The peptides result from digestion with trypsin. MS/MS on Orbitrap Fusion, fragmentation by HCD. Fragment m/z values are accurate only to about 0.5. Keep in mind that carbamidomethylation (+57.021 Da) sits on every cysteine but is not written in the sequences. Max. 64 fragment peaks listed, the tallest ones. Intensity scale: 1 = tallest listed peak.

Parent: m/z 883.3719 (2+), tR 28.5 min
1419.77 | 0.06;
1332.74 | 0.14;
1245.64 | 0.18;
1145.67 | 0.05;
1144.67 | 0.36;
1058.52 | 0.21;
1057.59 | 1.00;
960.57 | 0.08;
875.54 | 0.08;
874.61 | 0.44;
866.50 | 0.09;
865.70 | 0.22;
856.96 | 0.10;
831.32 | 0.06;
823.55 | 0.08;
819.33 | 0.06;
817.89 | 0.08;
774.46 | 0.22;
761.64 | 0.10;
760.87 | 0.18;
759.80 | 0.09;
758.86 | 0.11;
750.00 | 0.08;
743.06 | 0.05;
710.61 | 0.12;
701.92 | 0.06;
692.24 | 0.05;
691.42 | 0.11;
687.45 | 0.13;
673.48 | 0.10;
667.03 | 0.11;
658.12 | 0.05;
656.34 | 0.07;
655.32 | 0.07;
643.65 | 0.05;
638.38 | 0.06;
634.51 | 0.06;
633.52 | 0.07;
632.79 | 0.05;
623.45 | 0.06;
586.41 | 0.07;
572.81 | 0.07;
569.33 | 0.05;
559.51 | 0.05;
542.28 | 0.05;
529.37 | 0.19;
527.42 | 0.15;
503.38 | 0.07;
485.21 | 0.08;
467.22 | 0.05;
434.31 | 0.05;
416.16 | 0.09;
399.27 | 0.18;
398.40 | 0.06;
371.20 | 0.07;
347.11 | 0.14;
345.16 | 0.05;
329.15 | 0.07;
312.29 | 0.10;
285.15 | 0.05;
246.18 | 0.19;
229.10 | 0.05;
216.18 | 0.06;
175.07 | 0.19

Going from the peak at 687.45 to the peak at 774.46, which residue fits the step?
For a gap of 87.01, the match is serine (S), with residue mass 87.03.

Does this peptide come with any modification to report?
The answer is no.

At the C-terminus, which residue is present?
R, that is, arginine.

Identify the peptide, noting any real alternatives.
1. MNTSSTSPWSCGASHR	very strong, 99%

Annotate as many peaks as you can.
[(229.10, "b2-NH3"), (246.18, "b2"), (312.29, "y2"), (329.15, "b3-H2O"), (347.11, "b3"), (399.27, "y3"), (416.16, "b4-H2O"), (434.31, "b4"), (503.38, "b5-H2O"), (527.42, "y5"), (529.37, "y9^2+"), (572.81, "y10^2+"), (623.45, "y11^2+"), (667.03, "y12^2+"), (687.45, "y6"), (691.42, "b7-H2O"), (710.61, "y13^2+"), (760.87, "y14^2+"), (774.46, "y7"), (817.89, "y15^2+"), (874.61, "precursor-H2O^2+"), (960.57, "y8"), (1057.59, "y9"), (1058.52, "y9 iso1"), (1144.67, "y10"), (1145.67, "y10 iso1"), (1245.64, "y11"), (1332.74, "y12"), (1419.77, "y13")]

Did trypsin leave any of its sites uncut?
There are none.